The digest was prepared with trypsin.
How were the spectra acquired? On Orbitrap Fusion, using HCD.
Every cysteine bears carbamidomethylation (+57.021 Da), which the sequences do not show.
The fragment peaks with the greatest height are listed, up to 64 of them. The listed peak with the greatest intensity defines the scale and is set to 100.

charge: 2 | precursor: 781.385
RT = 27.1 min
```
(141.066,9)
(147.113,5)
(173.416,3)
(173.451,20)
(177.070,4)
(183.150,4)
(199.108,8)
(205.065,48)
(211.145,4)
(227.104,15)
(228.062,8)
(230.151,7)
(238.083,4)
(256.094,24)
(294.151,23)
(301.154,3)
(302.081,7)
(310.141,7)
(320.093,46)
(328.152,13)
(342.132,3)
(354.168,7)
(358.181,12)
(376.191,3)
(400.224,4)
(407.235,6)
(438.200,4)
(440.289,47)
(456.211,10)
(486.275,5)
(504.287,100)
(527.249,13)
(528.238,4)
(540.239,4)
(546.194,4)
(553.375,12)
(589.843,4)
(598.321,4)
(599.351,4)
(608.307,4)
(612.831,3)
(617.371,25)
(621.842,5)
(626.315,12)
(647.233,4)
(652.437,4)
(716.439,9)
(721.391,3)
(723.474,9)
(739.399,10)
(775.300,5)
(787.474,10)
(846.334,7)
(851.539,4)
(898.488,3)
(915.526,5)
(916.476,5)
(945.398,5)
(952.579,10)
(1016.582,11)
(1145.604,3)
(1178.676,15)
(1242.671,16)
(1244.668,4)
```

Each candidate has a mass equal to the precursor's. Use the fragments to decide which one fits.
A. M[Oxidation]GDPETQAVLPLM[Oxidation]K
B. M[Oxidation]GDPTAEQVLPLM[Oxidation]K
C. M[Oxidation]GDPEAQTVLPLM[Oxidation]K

Option A. Matched b and y ions by option: 18 for A, 13 for B and 15 for C.

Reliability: 0.99
Interpreted peaks: 504.287 y4, 205.065 b2, 440.289 y4-CH4SO, 320.093 b3, 617.371 y5, 256.094 b3-CH4SO, 294.151 y2, 1242.671 y11, 1178.676 y11-CH4SO, 227.104 internal PE, 328.152 internal PET, 527.249 internal PETQA, 626.315 internal PETQAV, 358.181 internal PLM[Oxidation], 553.375 y5-CH4SO, 1016.582 y9, 787.474 y7, 952.579 y9-CH4SO, 456.211 internal PETQ, 141.066 b2-CH4SO, 716.439 y6, 723.474 y7-CH4SO, 199.108 internal PE-CO, 846.334 b8, 310.141 internal PET-H2O, 230.151 y2-CH4SO, 302.081 b3-H2O, 407.235 y3, 621.842 y11++, 915.526 y8, 147.113 y1, 945.398 b9, 775.300 b7, 486.275 y4-H2O, 546.194 b5, 652.437 y6-CH4SO, 177.070 a2, 589.843 y11-CH4SO++, 211.145 internal LP, 851.539 y8-CH4SO, 647.233 b6, 183.150 internal LP-CO, 612.831 y11-H2O++, 301.154 internal TQA, 342.132 internal DPE